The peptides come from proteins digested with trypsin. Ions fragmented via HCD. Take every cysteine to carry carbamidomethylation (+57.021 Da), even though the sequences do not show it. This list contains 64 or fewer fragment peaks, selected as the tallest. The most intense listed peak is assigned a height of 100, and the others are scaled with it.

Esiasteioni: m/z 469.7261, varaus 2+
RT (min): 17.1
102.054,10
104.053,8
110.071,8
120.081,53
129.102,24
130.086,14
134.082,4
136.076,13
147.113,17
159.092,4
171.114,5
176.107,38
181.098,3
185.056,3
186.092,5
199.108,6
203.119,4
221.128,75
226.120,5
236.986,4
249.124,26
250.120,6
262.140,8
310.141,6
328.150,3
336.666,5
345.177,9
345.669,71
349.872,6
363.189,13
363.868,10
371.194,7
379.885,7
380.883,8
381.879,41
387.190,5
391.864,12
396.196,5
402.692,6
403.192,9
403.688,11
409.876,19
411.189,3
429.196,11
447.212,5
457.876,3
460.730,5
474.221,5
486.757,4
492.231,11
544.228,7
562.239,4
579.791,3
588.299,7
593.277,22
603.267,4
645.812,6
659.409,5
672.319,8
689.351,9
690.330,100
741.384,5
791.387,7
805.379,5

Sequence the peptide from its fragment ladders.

Charge 2+ and m/z 469.7261 put the neutral mass of the precursor at 937.438 Da.

y series from the C-terminal end, starting value H2O + H+ (19.018):
y1 147.113: +128.095 = K
y2 262.140: +115.027 = a mass that would fit D
y3 363.189: +101.049 = T
y4 492.231: +129.042 = E
y5 593.277: +101.046 = T
y6 690.330: +97.053 = P
Intact peptide (MH+) less the final y ion: 248.11 = possibly F + T (order not shown)

These singly charged ions give only part of the sequence: {248.11}PTET{115.027}K.

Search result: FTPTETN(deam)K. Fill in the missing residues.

Gap 248.11 -> FT (248.116)
Gap 115.027 -> N(deam) (115.027)
Whole peptide: calculated 937.439 Da, measured 937.438.

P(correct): 0.99
Fragment ions: 102.054 immonium E, 120.081 immonium F, 129.102 y1-H2O, 130.086 y1-NH3, 147.113 y1, 171.114 int TP-CO, 181.098 int TP-H2O, 199.108 int TP, 221.128 a2, 249.124 b2, 262.140 y2, 310.141 int PTE-H2O, 328.150 int PTE, 336.666 y6-H2O++, 345.177 y3-H2O, 345.669 y6++, 363.189 y3, 387.190 y7-H2O++, 396.196 y7++, 429.196 int TPTE, 474.221 y4-H2O, 492.231 y4, 544.228 int PTETN(deam), 593.277 y5, 672.319 y6-H2O, 690.330 y6